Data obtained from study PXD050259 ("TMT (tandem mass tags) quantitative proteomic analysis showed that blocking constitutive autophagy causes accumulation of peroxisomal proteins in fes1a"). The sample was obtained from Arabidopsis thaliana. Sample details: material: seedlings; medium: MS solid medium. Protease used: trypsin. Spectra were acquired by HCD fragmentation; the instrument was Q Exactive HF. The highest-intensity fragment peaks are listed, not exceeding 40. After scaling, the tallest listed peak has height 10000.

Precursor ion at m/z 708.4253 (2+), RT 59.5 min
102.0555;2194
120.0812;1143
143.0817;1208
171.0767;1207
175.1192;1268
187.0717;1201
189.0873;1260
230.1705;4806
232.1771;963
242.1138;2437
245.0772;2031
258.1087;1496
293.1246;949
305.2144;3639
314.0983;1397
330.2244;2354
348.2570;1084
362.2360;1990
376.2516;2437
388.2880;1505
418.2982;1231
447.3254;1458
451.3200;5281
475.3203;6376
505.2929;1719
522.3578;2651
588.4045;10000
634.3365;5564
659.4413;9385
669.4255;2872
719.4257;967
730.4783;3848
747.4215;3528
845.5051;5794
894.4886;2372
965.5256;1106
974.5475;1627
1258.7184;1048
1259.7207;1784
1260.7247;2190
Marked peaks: 451.3200 y1+ | 522.3578 y2+ | 669.4255 y3+ | 376.2516 b1+ | 505.2929 b2+ | 634.3365 b3+ | 747.4215 b4+ | 894.4886 b5+ | 965.5256 b6+ | 348.2570 a1+ | 719.4257 a4+ | 102.0555 immonium E | 120.0812 immonium F | 305.2144 tag ion
Assignment: [TMTpro]-AEEIFAK[TMTpro]
ID confidence: 0.99
Monoisotopic mass: 1414.8317 Da
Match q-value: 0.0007
Protein match: Adenosylhomocysteinase 2 (SAHH2, Q9LK36)
Position in protein: 153-159
Neutral mass: 1414.836 Da
Residues whose order the peaks leave open: none